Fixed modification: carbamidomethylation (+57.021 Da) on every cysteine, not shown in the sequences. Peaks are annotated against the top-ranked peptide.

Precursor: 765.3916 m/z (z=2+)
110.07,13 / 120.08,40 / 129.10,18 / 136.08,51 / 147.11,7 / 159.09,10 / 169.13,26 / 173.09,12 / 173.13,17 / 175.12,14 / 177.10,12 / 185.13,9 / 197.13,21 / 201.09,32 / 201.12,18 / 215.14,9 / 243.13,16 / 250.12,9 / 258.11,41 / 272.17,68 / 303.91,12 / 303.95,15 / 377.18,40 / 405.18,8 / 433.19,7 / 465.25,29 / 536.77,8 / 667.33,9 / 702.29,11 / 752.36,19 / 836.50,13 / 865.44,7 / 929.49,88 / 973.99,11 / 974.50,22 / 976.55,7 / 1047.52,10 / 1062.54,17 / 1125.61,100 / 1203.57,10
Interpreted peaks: 175.12 y1 +R | 929.49 y7 | 465.25 y7²⁺ | 1125.61 y9 +PV | 201.09 b2 +AE | 258.11 b3 +G | 405.18 b4 +F | 173.09 a2 | 377.18 a4 | 169.13 internal-PV-CO | 197.13 internal-PV | 215.14 internal-TI | 243.13 internal-IE | 120.08 F immonium | 159.09 W immonium
Hits:
#1 AEGFPVPTIEWQR - very likely
Modifications: none; Theoretical neutral mass: 1528.7674 Da; Backbone bonds with an ion: 5 of 12; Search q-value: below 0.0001; Protein: Papilin (Papln, Q9EPX2); Species: Mus musculus; Observed mass: 1528.769 Da; Residues the ladder does not order: A1-E2, P5-V6, P7-Q12

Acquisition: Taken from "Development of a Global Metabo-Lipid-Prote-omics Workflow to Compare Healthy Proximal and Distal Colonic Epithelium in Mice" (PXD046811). Species sampled: Mus musculus. The sample: genotype: wild type; health: healthy. The sample was digested using trypsin. Run on Q Exactive HF-X, fragmented with HCD.